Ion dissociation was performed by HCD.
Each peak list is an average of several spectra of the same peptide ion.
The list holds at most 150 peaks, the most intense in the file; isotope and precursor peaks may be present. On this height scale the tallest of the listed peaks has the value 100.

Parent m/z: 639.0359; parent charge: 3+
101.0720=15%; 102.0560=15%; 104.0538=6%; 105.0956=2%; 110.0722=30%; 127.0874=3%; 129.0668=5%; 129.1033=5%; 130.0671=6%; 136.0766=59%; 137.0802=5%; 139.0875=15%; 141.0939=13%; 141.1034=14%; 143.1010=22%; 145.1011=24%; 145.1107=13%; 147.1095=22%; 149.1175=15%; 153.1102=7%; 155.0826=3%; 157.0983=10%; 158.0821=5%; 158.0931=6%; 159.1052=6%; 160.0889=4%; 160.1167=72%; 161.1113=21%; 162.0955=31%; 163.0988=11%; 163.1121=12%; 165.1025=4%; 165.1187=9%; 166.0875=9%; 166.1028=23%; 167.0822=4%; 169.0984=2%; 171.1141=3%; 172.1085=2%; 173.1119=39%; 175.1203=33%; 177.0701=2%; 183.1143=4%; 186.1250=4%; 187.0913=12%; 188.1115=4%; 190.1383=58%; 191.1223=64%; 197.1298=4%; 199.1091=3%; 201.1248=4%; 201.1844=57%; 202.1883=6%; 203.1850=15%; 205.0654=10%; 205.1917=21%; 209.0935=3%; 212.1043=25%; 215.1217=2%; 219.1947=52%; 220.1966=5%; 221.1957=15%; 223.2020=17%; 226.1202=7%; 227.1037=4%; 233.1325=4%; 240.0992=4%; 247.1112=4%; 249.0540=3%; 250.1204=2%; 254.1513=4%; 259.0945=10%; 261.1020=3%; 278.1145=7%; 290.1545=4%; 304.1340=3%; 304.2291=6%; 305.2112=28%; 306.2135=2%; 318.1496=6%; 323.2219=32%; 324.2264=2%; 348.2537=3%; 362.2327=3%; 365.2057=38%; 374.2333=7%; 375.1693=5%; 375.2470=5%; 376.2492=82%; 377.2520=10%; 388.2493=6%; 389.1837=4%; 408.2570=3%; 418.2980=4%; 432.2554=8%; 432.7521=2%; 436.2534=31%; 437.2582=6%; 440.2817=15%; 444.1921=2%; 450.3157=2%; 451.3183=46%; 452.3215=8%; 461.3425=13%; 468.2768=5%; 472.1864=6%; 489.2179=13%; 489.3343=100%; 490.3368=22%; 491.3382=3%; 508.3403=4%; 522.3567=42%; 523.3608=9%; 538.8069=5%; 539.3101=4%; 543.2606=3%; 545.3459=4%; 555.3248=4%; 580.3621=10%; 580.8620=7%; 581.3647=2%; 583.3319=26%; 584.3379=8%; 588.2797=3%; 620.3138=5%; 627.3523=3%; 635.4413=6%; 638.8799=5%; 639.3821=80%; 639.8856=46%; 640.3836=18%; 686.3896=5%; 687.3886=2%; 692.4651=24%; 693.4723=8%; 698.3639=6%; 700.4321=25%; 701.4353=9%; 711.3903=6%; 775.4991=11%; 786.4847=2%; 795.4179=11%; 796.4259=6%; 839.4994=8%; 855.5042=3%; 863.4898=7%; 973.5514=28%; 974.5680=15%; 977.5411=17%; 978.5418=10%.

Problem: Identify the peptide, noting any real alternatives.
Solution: [+304.2054]-AIPNYNVM[+15.9949]GLAK[+304.2054], probability 99%

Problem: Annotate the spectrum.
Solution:
* 104.0538 = imm M
* 136.0766 = imm Y
* 137.0802 = imm Y 13C
* 304.1340 = int VM[+15.9949]G
* 305.2112 = tag ion
* 306.2135 = tag ion 13C
* 318.1496 = int M[+15.9949]GL
* 348.2537 = a1+
* 375.1693 = int PNY
* 376.2492 = b1+
* 377.2520 = b1+ 13C
* 389.1837 = int M[+15.9949]GLA
* 451.3183 = y1+
* 452.3215 = y1+ 13C
* 461.3425 = a2+
* 489.2179 = int PNYN
* 489.3343 = b2+
* 490.3368 = b2+ 13C
* 491.3382 = b2+ 13C2
* 522.3567 = y2+
* 523.3608 = y2+ 13C
* 588.2797 = int PNYNV
* 635.4413 = y3+
* 692.4651 = y4+
* 693.4723 = y4+ 13C
* 700.4321 = b4+
* 701.4353 = b4+ 13C
* 775.4991 = y5-CH4SO+
* 839.4994 = y5+
* 863.4898 = b5+
* 977.5411 = b6+
* 978.5418 = b6+ 13C

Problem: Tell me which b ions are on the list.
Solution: b1, b2, b4, b5 and b6.

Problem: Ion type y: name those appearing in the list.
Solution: y1, y2, y3, y4 and y5.

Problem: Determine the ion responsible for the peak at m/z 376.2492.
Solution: The peak at m/z 376.2492 is the ion b1+, which here means the first residue (A), charge 1+.

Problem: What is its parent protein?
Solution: Enoyl-[acyl-carrier-protein] reductase [NADH] FabI (fabI, P0AEK4), residues 152 to 163.